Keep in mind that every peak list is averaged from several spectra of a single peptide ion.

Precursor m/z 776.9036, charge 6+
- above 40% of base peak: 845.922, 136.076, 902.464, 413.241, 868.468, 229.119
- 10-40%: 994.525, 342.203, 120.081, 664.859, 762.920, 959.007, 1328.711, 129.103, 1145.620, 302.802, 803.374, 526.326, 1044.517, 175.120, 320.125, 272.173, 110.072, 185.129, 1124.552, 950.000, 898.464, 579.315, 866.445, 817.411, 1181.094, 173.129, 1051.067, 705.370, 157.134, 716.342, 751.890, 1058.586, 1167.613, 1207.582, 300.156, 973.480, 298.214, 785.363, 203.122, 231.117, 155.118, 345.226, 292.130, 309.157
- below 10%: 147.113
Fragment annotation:
110.072: imm(H)
120.081: imm(F)
129.103: y1-H2O
136.076: imm(Y)
147.113: y1
292.130: internal GAY
300.156: internal IAD
309.157: internal PNP
579.315: y16+++
664.859: y12++
716.342: b6
762.920: y14++
785.363: b7-H2O
803.374: b7
868.468: y16++
950.000: y17++
973.480: b9
1044.517: b10
1124.552: b21++
1181.094: b22++
1207.582: b11
1328.711: y12
Putative peptide: MREIADSIGAYLFVDMAHVAGLVAAGVYPNPVPHAHVVTTTTHK 90%
PTMs: none; Chemical formula: C210H327N57O59S2; Intensity explained: 41%; Protein: Serine hydroxymethyltransferase (glyA, P0A825); Position in protein: 186-229; Species: Escherichia coli; Residues the ladder does not order: M1-D6, I8-G9, L12-G21, V23-V27, P29-N30, P31-V32, P33-H43

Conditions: The sample comes from Escherichia coli. Fragmented using HCD.